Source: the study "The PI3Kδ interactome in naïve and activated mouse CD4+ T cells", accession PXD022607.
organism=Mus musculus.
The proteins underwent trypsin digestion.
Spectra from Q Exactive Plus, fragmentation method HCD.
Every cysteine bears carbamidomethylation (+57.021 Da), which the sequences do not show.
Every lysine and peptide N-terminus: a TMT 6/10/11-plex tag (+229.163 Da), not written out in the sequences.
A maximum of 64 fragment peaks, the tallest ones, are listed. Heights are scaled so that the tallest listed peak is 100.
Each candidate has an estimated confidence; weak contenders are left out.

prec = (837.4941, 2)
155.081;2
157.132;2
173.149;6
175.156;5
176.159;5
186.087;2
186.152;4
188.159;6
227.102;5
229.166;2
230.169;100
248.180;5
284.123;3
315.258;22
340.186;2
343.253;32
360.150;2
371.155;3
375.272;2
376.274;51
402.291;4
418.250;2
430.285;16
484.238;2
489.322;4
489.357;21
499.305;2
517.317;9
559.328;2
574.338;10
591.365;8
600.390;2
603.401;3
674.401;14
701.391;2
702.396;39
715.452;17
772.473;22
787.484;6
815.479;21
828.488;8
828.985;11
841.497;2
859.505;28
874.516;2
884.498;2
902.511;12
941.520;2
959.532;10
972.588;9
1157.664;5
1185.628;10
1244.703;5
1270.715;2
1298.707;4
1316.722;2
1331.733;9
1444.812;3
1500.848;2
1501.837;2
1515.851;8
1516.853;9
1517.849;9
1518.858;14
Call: LSSGQISGPEIK
P(correct): 0.99
Mods: only the fixed ones
Elemental formula: C68[13C]8H130N16[15N]2O23
Calculated mass: 1672.9765 Da
Explained intensity: 84%
Bond coverage: 10 of 11
Protein: AHNAK nucleoprotein (Ahnak, E9Q616)
Location: 5286-5297
Taxon: Mus musculus
Peak identities:
int GP: 155.081
int GQ: 186.087
int PE: 227.102
intact tag: 230.169
int GPE: 284.123
a1: 315.258
int PEI: 340.186
b1: 343.253
int SSGQ: 360.150
int SGPE: 371.155
y1: 376.274
a2: 402.291
b2: 430.285
a3: 489.322
y2: 489.357
b3-H2O: 499.305
b3: 517.317
b4: 574.338
y3-H2O: 600.390
a5: 674.401
b5: 702.396
y4: 715.452
y5: 772.473
a6: 787.484
b6: 815.479
precursor-H2O++: 828.488
precursor-NH3++: 828.985
y6-H2O: 841.497
y6: 859.505
a7: 874.516
b7-H2O: 884.498
b7: 902.511
b8-H2O: 941.520
b8: 959.532
y7: 972.588
y9: 1157.664
b10: 1185.628
y10: 1244.703
a11: 1270.715
b11: 1298.707
y11: 1331.733